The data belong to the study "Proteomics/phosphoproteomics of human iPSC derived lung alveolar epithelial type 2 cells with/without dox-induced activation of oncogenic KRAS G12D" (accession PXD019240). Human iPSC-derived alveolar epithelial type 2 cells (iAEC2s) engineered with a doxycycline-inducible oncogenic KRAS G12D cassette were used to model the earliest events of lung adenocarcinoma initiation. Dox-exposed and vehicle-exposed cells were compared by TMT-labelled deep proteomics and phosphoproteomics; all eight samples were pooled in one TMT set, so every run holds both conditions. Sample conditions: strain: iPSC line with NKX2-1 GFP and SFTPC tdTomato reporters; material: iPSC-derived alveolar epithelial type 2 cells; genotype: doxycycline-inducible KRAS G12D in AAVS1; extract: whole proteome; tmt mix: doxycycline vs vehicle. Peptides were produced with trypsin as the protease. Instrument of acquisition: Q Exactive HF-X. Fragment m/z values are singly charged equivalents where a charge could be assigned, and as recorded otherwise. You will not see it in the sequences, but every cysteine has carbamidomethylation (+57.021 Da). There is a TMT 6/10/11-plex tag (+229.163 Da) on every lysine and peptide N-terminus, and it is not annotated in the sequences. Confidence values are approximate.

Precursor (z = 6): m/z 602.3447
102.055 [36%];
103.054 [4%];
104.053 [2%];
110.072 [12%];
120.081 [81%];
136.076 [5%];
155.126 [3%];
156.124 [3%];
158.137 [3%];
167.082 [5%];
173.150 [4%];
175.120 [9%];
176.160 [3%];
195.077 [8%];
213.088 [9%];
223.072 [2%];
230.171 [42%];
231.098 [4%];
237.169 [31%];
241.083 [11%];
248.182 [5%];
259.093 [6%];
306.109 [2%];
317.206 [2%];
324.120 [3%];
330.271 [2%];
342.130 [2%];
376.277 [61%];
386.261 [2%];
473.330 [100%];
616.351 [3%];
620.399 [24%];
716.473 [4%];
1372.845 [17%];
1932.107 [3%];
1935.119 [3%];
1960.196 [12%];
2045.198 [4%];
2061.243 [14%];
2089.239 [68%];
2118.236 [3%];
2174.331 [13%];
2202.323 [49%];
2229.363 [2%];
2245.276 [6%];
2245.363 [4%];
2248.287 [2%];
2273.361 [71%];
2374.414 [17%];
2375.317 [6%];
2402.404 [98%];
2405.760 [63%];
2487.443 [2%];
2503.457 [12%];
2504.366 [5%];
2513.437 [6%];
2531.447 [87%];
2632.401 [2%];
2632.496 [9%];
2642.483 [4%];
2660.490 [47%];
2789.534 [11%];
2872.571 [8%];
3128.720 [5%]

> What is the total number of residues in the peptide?
21 residues.

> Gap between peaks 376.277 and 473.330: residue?
The match is proline (P): gap 97.053, residue mass 97.053.

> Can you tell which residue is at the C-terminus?
K (lysine).

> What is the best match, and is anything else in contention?
EKPKSDKTEEIAEEEETVFPK (confident, 99%)

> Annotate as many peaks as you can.
E immonium at 102.055 | F immonium at 120.081 | int TE-H2O at 213.088 | intact tag at 230.171 | int TE at 231.098 | y2^2 at 237.169 | int EE-H2O at 241.083 | int EE at 259.093 | y1 at 376.277 | y2 at 473.330 | y3 at 620.399 | b2 at 716.473 | b6 at 1372.845 | b9 at 1960.196 | a10 at 2061.243 | b10 at 2089.239 | a11 at 2174.331 | b11 at 2202.323 | a12 at 2245.363 | b12 at 2273.361 | a13 at 2374.414 | b13 at 2402.404 | a14 at 2503.457 | b14-H2O at 2513.437 | b14 at 2531.447 | a15 at 2632.496 | b15-H2O at 2642.483 | b15 at 2660.490 | b16 at 2789.534 | b17-H2O at 2872.571

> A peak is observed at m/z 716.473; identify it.
The ion at m/z 716.473 is b2, corresponding to the first 2 residues (EK), charge 1+.

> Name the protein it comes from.
Nucleolar RNA helicase 2 (DDX21, Q9NR30), residues 34 to 54.

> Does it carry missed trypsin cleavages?
2 missed: after K4 and K7.

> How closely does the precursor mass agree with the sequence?
The theoretical m/z is 602.3441, which gives an error of +1.0 ppm.